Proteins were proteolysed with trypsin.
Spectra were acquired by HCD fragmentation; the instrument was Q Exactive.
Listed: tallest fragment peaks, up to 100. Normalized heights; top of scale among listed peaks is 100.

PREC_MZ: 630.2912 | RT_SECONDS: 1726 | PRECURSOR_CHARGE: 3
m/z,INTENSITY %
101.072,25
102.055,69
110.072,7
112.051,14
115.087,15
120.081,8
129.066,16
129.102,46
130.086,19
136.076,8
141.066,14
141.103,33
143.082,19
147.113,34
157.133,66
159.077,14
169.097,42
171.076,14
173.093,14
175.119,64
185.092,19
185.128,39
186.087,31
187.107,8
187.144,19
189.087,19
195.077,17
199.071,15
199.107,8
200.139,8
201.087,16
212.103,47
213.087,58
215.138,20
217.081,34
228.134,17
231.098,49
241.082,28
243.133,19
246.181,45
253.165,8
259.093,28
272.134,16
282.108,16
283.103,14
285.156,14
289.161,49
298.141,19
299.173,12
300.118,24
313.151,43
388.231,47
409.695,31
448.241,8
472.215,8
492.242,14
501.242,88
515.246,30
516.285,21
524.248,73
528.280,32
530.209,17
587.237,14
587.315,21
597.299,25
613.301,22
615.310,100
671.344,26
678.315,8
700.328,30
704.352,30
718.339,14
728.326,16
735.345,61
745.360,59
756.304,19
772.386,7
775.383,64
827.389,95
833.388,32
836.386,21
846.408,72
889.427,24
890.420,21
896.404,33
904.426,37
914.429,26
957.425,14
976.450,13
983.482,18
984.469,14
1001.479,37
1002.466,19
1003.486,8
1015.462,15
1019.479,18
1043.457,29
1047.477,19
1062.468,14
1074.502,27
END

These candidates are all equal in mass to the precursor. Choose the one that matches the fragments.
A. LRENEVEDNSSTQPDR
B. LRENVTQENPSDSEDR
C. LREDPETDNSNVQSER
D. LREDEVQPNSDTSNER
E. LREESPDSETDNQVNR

LREESPDSETDNQVNR, option E.

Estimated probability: 0.99
Fragment ions:
101.072 → imm(Q)
102.055 → imm(E)
175.119 → y1
253.165 → b2-NH3
272.134 → y2-NH3
282.108 → int(SPD-H2O)
289.161 → y2
300.118 → int(SPD)
388.231 → y3
516.285 → y4
528.280 → b4
530.209 → int(PDSET)
587.315 → a5
597.299 → b5-H2O
613.301 → y5-NH3
615.310 → b5
728.326 → y6-NH3
745.360 → y6
827.389 → b7
846.408 → y7
896.404 → b8-H2O
914.429 → b8
957.425 → y8-H2O
1043.457 → b9
1062.468 → y9